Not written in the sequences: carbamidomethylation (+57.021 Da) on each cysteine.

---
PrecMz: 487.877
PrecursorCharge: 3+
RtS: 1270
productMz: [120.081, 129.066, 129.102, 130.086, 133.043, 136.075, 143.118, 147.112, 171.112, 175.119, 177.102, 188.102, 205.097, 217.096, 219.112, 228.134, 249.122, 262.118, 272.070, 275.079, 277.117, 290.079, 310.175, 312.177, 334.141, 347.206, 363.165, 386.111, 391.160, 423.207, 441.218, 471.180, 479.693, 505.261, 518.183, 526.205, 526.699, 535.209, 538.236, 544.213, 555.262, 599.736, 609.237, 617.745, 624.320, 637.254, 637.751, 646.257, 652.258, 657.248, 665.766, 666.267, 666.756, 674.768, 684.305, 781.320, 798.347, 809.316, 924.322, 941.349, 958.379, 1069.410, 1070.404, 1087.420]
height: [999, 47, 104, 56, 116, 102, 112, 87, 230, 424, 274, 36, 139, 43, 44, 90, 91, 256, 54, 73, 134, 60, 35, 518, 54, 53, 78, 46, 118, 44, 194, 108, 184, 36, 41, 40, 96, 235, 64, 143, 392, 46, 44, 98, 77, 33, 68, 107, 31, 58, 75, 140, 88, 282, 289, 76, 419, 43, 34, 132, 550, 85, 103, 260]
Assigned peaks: 175.12 y1+, 312.18 y2+, 441.22 y3+, 555.26 y4+, 684.31 y5+, 798.35 y6+, 958.38 y7+, 479.69 y7++, 1087.42 y8+, 544.21 y8++, 617.75 y9++, 646.26 y10++, 674.77 y11++, 171.11 b2+, 228.13 b3+, 423.21 y3-H2O+, 538.24 y4-NH3+, 334.14 y5-NH3++, 781.32 y6-NH3+, 391.16 y6-NH3++, 941.35 y7-NH3+, 471.18 y7-NH3++, 1069.41 y8-H2O+, 535.21 y8-H2O++, 609.24 y9-NH3++, 637.25 y10-H2O++, 665.77 y11-H2O++, 143.12 a2+, 177.10 int. GF-CO, 205.10 int. GF, 249.12 int. FE-CO, 262.12 int. GGF, 272.07 int. EC-H2O, 275.08 int. CN, 277.12 int. FE, 290.08 int. EC, 120.08 immonium F, 133.04 immonium C(cam), 1070.40 y8-H2O+ isotope
Peptide: IGGFECNENEHR
Posterior probability: 0.99
PTMs: only the fixed ones
Molecular formula: C59H88N20O22S
Cleavages seen: 11 of 11
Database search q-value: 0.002
Neutral mass: 1460.609 Da
Peptide ends: one end was not made by the enzyme

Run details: The study covers Naja mossambica and Naja nigricincta nigricincta. Sample conditions: material: venom; extract: unstained SDS-PAGE, in-gel trypsin digestion; method: DDA re-run with precursor exclusion list. Cleavage enzyme: trypsin.